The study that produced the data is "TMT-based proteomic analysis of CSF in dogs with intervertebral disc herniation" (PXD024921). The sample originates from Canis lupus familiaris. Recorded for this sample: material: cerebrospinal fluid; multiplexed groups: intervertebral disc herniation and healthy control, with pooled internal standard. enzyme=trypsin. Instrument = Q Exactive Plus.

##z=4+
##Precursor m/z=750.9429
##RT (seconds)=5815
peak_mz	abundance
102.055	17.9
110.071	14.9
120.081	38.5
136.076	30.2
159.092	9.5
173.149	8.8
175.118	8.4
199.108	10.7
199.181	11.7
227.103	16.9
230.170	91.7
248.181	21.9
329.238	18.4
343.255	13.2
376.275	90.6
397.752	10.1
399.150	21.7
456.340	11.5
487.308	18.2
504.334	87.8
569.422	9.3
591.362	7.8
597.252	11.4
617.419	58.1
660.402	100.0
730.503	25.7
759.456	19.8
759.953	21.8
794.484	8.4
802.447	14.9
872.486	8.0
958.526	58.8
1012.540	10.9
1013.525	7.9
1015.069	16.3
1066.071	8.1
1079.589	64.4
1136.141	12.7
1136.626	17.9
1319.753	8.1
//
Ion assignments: [(376.275, "y1"), (504.334, "y2"), (617.419, "y3"), (730.503, "y4"), (329.238, "b1"), (660.402, "b7(2+)"), (759.456, "b9(2+)"), (958.526, "b13(2+)"), (1015.069, "b14(2+)"), (1079.589, "b15(2+)"), (1136.141, "b16(2+)"), (487.308, "y2-NH3"), (199.108, "int. PT"), (227.103, "int. PE"), (399.150, "int. PEGD"), (597.252, "int. PTPEGD"), (102.055, "immonium E"), (136.076, "immonium Y"), (230.170, "cleaved tag"), (759.953, "b9(2+)+i")]
Shortlist:
1. [TMT6plex]-VYVEELK[TMT6plex]PTPEGDLEILLQK[TMT6plex] (prob. 0.99)
Modified residues: a TMT 6/10/11-plex tag on the N-terminus, a TMT 6/10/11-plex tag on K7 and a TMT 6/10/11-plex tag on K20; Chemical formula: C130[13C]12H233N26[15N]3O40; Monoisotopic mass: 2999.7403 Da; Share of listed intensity explained: 76%; Bond coverage: 10 of 19; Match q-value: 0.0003; Protein: Beta-lactoglobulin (LGB, P02754); Position in protein: 57-76; Protein's organism: Bos taurus; Observed mass: 2999.742 Da; Residues whose order the peaks leave open: Y2-K7, P8-T9, P10-D13